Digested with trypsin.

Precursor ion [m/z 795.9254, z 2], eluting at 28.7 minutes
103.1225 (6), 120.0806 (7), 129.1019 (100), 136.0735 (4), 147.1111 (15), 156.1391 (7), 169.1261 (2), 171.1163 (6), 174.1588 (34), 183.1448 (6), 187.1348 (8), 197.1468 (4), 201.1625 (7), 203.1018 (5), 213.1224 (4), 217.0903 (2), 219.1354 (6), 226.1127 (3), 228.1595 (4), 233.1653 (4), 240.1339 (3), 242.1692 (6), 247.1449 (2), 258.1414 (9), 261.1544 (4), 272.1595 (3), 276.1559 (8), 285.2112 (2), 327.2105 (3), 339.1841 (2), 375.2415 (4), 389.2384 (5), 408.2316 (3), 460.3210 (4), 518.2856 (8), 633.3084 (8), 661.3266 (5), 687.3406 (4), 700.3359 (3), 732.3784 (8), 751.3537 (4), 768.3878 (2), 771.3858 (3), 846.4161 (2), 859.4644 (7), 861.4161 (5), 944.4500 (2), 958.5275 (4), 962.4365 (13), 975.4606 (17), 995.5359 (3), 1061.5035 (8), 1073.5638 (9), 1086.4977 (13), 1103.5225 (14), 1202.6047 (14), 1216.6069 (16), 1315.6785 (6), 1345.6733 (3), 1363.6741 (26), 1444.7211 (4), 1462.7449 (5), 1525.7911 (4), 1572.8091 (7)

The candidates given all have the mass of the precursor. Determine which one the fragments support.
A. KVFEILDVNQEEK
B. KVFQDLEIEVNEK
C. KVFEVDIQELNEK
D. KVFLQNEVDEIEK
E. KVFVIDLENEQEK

D: KVFLQNEVDEIEK. A count of matched b and y ions gives 8 for A, 8 for B, 8 for C, 19 for D and 8 for E.

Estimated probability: 0.99
Identified fragments: {"imm(F)": 120.0806, "y1-H2O": 129.1019, "y1": 147.1111, "int VF": 247.1449, "y2-H2O": 258.1414, "y2": 276.1559, "b3": 375.2415, "y3": 389.2384, "y4": 518.2856, "y5": 633.3084, "y6": 732.3784, "b7": 859.4644, "y7": 861.4161, "b8": 958.5275, "y8": 975.4606, "b9": 1073.5638, "y9-NH3": 1086.4977, "y9": 1103.5225, "b10": 1202.6047, "y10": 1216.6069, "b11": 1315.6785, "y11-H2O": 1345.6733, "y11": 1363.6741, "b12": 1444.7211, "y12": 1462.7449}